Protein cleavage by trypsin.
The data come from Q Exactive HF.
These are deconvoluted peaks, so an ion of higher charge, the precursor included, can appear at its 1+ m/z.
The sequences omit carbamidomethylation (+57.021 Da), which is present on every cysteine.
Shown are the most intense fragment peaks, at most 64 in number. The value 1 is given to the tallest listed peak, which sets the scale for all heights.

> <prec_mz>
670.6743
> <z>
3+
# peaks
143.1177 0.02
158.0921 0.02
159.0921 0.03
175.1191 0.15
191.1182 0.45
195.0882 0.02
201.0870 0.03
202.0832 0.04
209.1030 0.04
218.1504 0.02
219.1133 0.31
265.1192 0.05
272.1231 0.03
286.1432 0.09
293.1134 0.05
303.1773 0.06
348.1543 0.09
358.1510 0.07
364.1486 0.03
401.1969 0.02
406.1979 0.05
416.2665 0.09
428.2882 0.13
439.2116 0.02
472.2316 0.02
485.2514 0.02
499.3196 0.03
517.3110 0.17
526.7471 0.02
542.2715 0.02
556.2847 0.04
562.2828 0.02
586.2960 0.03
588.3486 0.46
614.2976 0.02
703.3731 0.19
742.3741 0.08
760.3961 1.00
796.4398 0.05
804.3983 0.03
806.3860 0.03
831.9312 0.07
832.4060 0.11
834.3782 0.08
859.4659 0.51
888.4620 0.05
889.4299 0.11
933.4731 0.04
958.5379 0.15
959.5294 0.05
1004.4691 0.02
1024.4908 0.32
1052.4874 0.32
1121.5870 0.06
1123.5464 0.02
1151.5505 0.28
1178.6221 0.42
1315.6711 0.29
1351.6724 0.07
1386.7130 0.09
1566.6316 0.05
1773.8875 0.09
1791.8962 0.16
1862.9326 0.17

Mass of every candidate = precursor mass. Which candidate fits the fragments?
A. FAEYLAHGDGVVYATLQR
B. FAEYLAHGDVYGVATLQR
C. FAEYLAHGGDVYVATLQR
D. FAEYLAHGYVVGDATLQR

Choice D, FAEYLAHGYVVGDATLQR. Ion types: b and y; matched: 16 for A, 16 for B, 16 for C and 23 for D.

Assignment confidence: confident
Ion assignments: [(760.40, "y7+"), (859.47, "y8+"), (588.35, "y5+"), (191.12, "a2+"), (1178.62, "y11+"), (1052.49, "b9+"), (1024.49, "a9+"), (219.11, "b2+"), (1315.67, "y12+"), (1151.55, "b10+"), (703.37, "y6+"), (517.31, "y4+"), (1862.93, "y17+"), (1791.90, "y16+"), (958.54, "y9+"), (175.12, "y1+"), (832.41, "b7+"), (889.43, "b8+"), (416.27, "y3+"), (1386.71, "y13+"), (348.15, "b3+"), (1773.89, "y16-H2O+"), (742.37, "y7-H2O+"), (831.93, "y15++"), (358.15, "int(HGY)"), (303.18, "y2+"), (1121.59, "y10+"), (406.20, "int(EYL)"), (293.11, "int(EY)"), (265.12, "int(EY-CO)"), (209.10, "int(AH)"), (364.15, "int(AEY)"), (201.09, "int(AE)"), (272.12, "int(VGD)"), (158.09, "y1-NH3+"), (195.09, "int(HG)"), (526.75, "b9++"), (485.25, "int(YLAH)")]